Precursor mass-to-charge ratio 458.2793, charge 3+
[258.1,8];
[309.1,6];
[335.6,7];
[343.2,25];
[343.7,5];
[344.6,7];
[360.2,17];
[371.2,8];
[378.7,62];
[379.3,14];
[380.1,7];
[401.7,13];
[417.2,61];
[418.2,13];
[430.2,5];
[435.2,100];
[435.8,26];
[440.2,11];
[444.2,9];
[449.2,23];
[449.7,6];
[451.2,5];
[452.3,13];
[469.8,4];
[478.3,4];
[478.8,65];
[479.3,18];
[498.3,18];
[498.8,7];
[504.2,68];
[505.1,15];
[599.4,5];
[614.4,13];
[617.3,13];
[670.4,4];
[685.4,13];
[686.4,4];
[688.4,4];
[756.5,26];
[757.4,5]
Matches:
* (tmtpro)-IPVAALSGGQR, probability 99%
Molecular formula: C54[13C]7H106N16[15N]2O17
Theoretical neutral mass: 1371.8159 Da
Backbone bonds with an ion: 8 of 10
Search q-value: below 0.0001
Organism: Streptomyces formicae
Observed mass: 1371.816 Da
Stretches of unproven order: G9-R11
Peaks accounted for: {"y3": 360.2, "y4": 417.2, "y5": 504.2, "y6": 617.3, "y6 2+": 309.1, "y7": 688.4, "y7 2+": 344.6, "y9 2+": 430.2, "y10 2+": 478.3, "b2 2+": 258.1, "b3": 614.4, "b4": 685.4, "b5": 756.5, "b5 2+": 378.7, "b6 2+": 435.2, "b7 2+": 479.3, "y7-H2O": 670.4, "y7-H2O 2+": 335.6, "y8-H2O 2+": 371.2, "y3-NH3 or b4 2+": 343.2, "b8-H2O 2+ or b2-NH3": 498.3, "prec-H2O 3+": 452.3, "y5 13C": 505.1, "b4 13C": 686.4, "b5 13C": 757.4}

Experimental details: The sample derives from Streptomyces formicae. Sample conditions: material: whole-cell biomass; medium: SFM agar; time: 5 days growth. Digestion was done with trypsin. These are CID spectra acquired on Orbitrap Eclipse. Expect fragment mass errors of up to 0.5 m/z.